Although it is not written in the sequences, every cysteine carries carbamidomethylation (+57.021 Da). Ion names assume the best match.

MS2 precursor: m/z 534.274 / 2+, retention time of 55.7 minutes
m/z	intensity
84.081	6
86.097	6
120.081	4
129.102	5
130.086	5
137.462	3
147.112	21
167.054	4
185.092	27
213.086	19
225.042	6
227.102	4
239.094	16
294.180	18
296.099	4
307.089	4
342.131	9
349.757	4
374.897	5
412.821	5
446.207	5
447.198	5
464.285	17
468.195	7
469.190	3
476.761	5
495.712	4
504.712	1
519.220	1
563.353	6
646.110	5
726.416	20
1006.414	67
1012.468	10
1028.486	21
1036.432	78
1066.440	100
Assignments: a2+ at 185.092 | y1+ at 147.112 | y6+ at 726.416 | b2+ at 213.086 | y2+ at 294.180 | y4+ at 464.285 | b3+ at 342.131 | immonium K-NH3 at 84.081 | y5+ at 563.353 | y8++ at 476.761 | y1-NH3+ at 130.086 | y1-H2O+ at 129.102 | immonium F at 120.081
Rank 1: DPEYVAVFK (very high, 99%)
Modified residues: none
Share of listed intensity explained: 31%
Cleavages seen: 7 of 8
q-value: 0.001

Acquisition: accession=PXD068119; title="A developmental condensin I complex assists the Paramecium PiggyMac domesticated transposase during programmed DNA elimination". In terms of species, the sample is from Paramecium tetraurelia. Digestion of the proteins employed trypsin. Tandem mass spectra were obtained on timsTOF Pro 2.